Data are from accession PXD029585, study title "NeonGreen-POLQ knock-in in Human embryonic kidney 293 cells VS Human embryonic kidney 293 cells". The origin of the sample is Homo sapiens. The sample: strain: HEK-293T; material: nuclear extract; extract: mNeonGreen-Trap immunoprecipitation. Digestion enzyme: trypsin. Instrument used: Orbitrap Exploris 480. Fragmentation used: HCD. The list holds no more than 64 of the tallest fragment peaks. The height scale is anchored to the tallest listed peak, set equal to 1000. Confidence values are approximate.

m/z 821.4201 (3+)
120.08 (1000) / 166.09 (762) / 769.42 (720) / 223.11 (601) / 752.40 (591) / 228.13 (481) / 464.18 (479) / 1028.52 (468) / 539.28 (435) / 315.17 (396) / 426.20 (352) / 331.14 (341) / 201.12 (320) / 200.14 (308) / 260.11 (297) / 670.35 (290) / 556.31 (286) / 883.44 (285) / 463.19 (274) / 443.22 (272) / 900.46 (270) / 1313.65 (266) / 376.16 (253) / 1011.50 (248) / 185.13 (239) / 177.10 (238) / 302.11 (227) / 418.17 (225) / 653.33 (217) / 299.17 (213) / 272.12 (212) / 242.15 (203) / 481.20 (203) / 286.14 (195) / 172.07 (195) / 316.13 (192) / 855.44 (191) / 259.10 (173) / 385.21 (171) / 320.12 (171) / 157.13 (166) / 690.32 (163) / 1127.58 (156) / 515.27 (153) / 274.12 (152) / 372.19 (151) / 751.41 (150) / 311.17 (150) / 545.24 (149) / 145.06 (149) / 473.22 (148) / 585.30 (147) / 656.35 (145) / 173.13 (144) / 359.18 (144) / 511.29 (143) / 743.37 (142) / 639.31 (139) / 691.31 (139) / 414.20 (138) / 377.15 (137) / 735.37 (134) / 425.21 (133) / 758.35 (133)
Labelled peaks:
166.09 y1
223.11 y2
481.20 y5
185.13 b2
299.17 b3
443.22 b5
556.31 b6
670.35 b7
769.42 b8
900.46 b9
1028.52 b10
1127.58 b11
1313.65 b13
320.12 y3-NH3
376.16 y4-H2O
377.15 y4-NH3
463.19 y5-H2O
464.18 y5-NH3
690.32 y7-H2O
691.31 y7-NH3
425.21 b5-H2O
426.20 b5-NH3
539.28 b6-NH3
653.33 b7-NH3
751.41 b8-H2O
752.40 b8-NH3
883.44 b9-NH3
1011.50 b10-NH3
157.13 a2
145.06 internal-SG
172.07 internal-GN
173.13 internal-SI-CO
200.14 internal-IN-CO
201.12 internal-SI
228.13 internal-IN
242.15 internal-LQ
259.10 internal-NSG
260.11 internal-MQ
286.14 internal-VAD
315.17 internal-SIN
316.13 internal-SGNG
372.19 internal-NSGI
414.20 internal-QVAD
473.22 internal-NVMQ
120.08 immonium F
Possible sequences:
- LANSGINVMQVADLQSINISGNGF (0.99)
Modified residues: none; Monoisotopic mass: 2461.2271 Da; Mass error: +4.6 ppm; Protein's organism: Homo sapiens; Measured neutral mass: 2461.238 Da